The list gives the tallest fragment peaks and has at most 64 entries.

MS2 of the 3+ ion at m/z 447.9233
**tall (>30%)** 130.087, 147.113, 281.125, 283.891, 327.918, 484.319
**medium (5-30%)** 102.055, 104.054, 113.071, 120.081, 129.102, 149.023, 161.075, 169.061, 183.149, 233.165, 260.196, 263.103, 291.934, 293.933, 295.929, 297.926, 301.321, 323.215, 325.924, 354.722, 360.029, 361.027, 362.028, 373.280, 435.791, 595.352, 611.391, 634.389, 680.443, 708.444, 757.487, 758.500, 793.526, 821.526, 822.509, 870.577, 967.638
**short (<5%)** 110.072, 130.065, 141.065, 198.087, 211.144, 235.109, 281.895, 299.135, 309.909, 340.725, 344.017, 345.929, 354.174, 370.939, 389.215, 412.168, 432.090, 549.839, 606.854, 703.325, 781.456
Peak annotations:
147.113 y1
260.196 y2
373.280 y3
757.487 y6
870.577 y7
435.791 y7^2
967.638 y8
484.319 y8^2
549.839 y9^2
606.854 y11^2
129.102 y1-18
130.087 y1-17
169.061 b2-18
102.055 a1
595.352 internal PLLRD
708.444 internal PLLRDL
104.054 M immonium
First choice: EGGMPLLRDLIK (prob. 0.99)
Elemental formula: C59H104N16O17S
Calculated monoisotopic mass: 1340.7486 Da
Share of listed intensity explained: 37%
Bonds covered: 8 of 11
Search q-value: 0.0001
Protein: Protein zer-1 homolog (Zer1, Q80ZJ6)
Position in protein: 737-748
Species: Mus musculus

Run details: The sample was prepared from Mus musculus. Recorded for this sample: strain: C57BL/10J; extract: SDS lysate, MED FASP LysC and trypsin digest. Cleaved with trypsin. Fragmentation by HCD; spectra measured on Q Exactive HF.